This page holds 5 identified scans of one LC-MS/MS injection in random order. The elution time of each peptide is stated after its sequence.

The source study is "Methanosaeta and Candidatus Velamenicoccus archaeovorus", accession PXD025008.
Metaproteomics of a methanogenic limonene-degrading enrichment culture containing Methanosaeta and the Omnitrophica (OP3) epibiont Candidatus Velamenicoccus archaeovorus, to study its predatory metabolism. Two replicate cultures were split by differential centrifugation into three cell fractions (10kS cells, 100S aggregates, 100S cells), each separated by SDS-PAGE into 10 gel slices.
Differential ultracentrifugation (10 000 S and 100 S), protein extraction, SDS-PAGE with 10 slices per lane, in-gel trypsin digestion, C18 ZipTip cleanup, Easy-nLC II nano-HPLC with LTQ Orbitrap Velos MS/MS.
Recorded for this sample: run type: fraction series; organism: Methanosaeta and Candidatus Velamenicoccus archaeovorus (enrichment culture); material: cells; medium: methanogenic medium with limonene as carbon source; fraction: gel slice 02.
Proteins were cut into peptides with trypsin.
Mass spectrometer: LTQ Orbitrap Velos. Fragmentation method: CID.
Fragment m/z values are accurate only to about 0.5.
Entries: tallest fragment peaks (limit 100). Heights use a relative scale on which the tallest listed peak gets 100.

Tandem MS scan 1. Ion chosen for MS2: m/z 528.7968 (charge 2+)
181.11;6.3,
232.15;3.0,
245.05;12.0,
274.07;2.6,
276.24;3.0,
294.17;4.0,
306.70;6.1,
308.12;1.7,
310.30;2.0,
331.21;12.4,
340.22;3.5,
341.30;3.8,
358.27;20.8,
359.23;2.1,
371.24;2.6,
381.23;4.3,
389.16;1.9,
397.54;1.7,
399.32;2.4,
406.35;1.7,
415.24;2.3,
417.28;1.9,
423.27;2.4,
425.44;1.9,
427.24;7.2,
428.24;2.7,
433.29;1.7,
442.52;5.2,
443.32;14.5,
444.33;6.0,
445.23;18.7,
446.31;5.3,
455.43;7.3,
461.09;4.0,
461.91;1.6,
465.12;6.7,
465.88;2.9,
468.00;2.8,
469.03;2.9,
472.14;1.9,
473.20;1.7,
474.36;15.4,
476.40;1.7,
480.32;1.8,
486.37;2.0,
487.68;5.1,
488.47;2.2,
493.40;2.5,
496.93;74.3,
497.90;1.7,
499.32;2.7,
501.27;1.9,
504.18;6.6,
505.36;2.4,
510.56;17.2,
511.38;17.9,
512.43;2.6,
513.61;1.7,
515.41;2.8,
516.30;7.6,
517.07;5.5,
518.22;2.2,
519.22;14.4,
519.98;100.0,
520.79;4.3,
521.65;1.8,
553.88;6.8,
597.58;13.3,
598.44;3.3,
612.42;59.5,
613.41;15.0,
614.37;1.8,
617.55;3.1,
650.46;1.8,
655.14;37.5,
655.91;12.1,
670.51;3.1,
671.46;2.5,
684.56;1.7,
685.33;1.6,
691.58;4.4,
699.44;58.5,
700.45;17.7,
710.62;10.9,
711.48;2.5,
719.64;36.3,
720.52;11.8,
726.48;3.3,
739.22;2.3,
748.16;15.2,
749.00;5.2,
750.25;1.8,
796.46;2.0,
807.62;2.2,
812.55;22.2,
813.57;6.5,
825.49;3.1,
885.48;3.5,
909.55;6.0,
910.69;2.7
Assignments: 232.15 = y2 +GR, 331.21 = y3 +V, 444.33 = y4 +I, 515.41 = y5 +A, 612.42 = y6 +P, 699.44 = y7 +S, 812.55 = y8 +L, 909.55 = y9 +P, 245.05 = b2 +M(ox)P, 358.27 = b3 +L, 445.23 = b4 +S, 726.48 = b7 +PAI, 825.49 = b8 +V, 340.22 = b3-H2O, 519.98 = p-H2O²⁺, 359.23 = b3 13C, 446.31 = b4 13C, 700.45 = y7 13C, 813.57 = y8 13C, 910.69 = y9 13C
Best match: M(ox)PLSPAIVGR
Confidence: very high
Runners-up: n/a
Elution time: 33.0 minutes

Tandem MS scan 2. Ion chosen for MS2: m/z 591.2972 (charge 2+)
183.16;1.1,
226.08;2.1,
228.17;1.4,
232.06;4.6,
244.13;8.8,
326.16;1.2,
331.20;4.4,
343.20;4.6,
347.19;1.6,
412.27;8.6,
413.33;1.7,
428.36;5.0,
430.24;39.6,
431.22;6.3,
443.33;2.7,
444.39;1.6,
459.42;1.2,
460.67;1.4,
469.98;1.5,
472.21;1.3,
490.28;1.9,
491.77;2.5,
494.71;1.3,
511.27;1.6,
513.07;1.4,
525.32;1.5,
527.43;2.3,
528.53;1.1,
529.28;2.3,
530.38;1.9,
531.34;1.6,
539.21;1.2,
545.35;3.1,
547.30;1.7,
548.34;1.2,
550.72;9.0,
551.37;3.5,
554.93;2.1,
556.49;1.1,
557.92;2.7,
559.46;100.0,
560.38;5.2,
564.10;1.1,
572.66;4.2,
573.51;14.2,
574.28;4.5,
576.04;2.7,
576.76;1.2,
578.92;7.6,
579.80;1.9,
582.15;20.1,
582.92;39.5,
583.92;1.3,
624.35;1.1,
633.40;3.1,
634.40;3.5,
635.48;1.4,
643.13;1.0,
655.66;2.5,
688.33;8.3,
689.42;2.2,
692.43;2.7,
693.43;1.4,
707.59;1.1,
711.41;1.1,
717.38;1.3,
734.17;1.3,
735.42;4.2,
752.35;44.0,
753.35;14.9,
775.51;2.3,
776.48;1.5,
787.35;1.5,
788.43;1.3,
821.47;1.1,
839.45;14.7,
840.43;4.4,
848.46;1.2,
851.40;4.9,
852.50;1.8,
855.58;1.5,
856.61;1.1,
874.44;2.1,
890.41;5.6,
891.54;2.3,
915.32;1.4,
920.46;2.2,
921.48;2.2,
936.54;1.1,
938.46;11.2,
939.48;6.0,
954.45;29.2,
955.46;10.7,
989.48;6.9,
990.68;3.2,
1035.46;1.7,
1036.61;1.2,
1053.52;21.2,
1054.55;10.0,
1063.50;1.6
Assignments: 244.13 = y2 +PK, 331.20 = y3 +S, 430.24 = y4 +V, 545.35 = y5 +D, 692.43 = y6 +M(ox), 839.45 = y7 +F, 954.45 = y8 +D, 1053.52 = y9 +V, 343.20 = b3 +KVD, 752.35 = b6 +FM(ox)D, 851.40 = b7 +V, 938.46 = b8 +S, 226.08 = y2-H2O, 412.27 = y4-H2O, 920.46 = b8-H2O, 921.48 = b8-NH3, 582.15 = p-H2O²⁺, 413.33 = y4-H2O 13C, 431.22 = y4 13C, 693.43 = y6 13C, 753.35 = b6 13C, 840.43 = y7 13C, 852.50 = b7 13C, 939.48 = b8 13C, 955.46 = y8 13C, 1054.55 = y9 13C
Best match: KVDFM(ox)DVSPK
Confidence: very high
Runners-up: n/a
Elution time: 27.6 minutes

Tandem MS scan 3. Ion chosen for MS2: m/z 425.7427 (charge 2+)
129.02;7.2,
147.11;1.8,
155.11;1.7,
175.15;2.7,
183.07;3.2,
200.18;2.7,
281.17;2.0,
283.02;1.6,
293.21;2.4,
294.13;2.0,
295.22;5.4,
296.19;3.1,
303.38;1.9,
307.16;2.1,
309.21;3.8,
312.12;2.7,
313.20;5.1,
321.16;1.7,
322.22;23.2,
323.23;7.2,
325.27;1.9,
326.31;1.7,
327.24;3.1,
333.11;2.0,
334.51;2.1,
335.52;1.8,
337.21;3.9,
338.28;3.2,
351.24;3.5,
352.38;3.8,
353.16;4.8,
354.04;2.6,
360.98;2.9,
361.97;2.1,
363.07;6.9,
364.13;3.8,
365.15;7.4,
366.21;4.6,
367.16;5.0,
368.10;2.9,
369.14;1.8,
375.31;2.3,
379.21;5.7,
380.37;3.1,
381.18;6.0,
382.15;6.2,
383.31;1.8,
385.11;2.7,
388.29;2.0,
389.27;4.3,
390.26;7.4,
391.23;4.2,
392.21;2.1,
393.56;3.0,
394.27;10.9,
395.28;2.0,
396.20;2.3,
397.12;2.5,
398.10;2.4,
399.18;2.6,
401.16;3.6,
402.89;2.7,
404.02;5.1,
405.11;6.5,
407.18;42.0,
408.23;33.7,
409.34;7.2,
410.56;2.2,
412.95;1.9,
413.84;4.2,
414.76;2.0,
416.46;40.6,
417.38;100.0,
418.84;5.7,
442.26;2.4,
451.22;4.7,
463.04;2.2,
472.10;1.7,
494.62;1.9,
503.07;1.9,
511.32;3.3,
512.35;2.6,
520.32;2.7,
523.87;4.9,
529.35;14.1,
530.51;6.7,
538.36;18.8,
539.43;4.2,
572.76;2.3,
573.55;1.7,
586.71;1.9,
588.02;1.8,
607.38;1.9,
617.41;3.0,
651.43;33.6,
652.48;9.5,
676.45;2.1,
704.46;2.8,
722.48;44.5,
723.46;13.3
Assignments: 175.15 = y1 +R, 322.22 = y2 +F, 451.22 = y3 +E, 538.36 = y4 +S, 651.43 = y5 +I, 722.48 = y6 +A, 200.18 = b2 +KA, 313.20 = b3 +I, 529.35 = b5 +SE, 676.45 = b6 +F, 520.32 = y4-H2O, 704.46 = y6-H2O, 511.32 = b5-H2O, 416.46 = p-H2O²⁺, 530.51 = b5 13C, 539.43 = y4 13C, 652.48 = y5 13C, 723.46 = y6 13C
Best match: KAISEFR
Confidence: very high
Runners-up: n/a
Elution time: 15.5 minutes

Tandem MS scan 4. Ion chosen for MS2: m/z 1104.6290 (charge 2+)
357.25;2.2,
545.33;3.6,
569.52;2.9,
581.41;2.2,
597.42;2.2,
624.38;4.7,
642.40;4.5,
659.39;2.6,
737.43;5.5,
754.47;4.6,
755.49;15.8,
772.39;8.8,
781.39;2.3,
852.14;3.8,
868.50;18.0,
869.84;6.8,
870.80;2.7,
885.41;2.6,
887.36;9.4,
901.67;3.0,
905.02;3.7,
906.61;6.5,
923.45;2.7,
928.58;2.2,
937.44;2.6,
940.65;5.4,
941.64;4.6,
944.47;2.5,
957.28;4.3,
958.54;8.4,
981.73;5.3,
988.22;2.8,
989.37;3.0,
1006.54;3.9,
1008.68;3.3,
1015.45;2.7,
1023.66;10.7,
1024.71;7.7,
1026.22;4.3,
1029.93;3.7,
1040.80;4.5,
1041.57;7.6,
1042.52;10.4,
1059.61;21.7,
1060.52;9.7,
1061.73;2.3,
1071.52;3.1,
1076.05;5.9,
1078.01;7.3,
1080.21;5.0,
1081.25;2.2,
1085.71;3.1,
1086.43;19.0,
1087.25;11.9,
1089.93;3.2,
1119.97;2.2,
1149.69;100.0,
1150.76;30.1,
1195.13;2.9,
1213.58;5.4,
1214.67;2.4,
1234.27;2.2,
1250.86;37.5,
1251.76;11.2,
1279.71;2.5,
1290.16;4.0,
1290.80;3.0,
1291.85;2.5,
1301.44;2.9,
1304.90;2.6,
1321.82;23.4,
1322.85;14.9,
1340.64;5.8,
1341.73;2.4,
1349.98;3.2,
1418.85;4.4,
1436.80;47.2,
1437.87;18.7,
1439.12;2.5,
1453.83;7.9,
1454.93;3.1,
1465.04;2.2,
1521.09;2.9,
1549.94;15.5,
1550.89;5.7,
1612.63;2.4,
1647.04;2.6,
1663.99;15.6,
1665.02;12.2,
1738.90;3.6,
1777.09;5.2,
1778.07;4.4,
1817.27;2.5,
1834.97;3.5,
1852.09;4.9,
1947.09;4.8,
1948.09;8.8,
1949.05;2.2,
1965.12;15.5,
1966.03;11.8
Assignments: 357.25 = y3 +LPK, 569.52 = y5 +VL, 755.49 = y7 +GE, 868.50 = y8 +I, 981.73 = y9 +I, 1149.69 = y11 +PA, 1250.86 = y12 +T, 1321.82 = y13 +A, 1436.80 = y14 +D, 1549.94 = y15 +L, 1663.99 = y16 +N, 1777.09 = y17 +L, 545.33 = b6, 659.39 = b7 +N, 772.39 = b8 +L, 887.36 = b9 +D, 958.54 = b10 +A, 1059.61 = b11 +T, 1340.64 = b14 +PAI, 1453.83 = b15 +I, 1738.90 = b18 +GEV, 1852.09 = b19 +L, 1965.12 = b20 +L, 737.43 = y7-H2O, 1418.85 = y14-H2O, 1647.04 = y16-NH3, 642.40 = b7-NH3, 754.47 = b8-H2O, 1041.57 = b11-H2O, 1042.52 = b11-NH3, 1834.97 = b19-NH3, 1948.09 = b20-NH3, 1060.52 = b11 13C, 1150.76 = y11 13C, 1251.76 = y12 13C, 1322.85 = y13 13C, 1341.73 = b14 13C, 1437.87 = y14 13C, 1454.93 = b15 13C, 1550.89 = y15 13C, 1665.02 = y16 13C, 1778.07 = y17 13C, 1949.05 = b20-NH3 13C, 1966.03 = b20 13C
Best match: SSSGLLNLDATPAIIGEVLLPK
Confidence: very high
Runners-up: n/a
Elution time: 75.5 minutes

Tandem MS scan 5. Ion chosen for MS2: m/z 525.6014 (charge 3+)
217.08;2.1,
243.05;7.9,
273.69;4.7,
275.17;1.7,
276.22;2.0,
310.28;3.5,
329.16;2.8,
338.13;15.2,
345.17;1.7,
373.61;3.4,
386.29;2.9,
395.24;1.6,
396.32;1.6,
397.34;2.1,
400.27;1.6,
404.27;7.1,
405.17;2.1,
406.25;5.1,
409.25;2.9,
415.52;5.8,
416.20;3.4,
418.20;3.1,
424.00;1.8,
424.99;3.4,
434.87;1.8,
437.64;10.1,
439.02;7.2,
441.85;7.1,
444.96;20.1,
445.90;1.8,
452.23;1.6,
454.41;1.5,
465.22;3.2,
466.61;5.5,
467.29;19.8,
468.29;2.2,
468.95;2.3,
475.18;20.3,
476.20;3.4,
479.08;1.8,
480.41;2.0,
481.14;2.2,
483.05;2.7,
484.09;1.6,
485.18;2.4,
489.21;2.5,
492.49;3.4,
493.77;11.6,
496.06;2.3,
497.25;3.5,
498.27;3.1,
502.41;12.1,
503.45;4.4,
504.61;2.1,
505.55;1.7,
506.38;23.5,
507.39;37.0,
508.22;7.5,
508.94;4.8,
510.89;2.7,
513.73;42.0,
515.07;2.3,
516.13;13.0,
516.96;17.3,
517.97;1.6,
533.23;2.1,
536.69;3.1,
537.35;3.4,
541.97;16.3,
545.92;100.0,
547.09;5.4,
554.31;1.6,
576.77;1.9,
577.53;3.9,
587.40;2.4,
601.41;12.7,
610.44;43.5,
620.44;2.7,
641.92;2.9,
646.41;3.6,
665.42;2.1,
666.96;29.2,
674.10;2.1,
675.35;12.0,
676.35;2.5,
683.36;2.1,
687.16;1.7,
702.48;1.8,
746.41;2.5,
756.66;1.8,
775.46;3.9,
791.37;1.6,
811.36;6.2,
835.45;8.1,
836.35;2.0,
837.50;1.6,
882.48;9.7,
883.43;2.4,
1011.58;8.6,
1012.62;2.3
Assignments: 404.27 = y3 +EQK, 475.18 = y4 +A, 675.35 = y6 +EA, 746.41 = y7 +A, 437.64 = y8²⁺ +K, 502.41 = y9²⁺ +E, 545.92 = y10²⁺ +S, 610.44 = y11²⁺ +E, 666.96 = y12²⁺ +L, 444.96 = y12³⁺, 243.05 = b2 +EL, 485.18 = b4 +LE, 601.41 = y11-H2O²⁺, 467.29 = b4-H2O, 882.48 = b8-H2O, 506.38 = b9-H2O²⁺, 541.97 = b10-H2O²⁺, 338.13 = b3-H2O or y6²⁺, 405.17 = y3 13C, 468.29 = b4-H2O 13C, 476.20 = y4 13C, 676.35 = y6 13C, 883.43 = b8-H2O 13C
Best match: ELLESEKAEAAEQK
Confidence: very high
Runners-up: n/a
Elution time: 26.1 minutes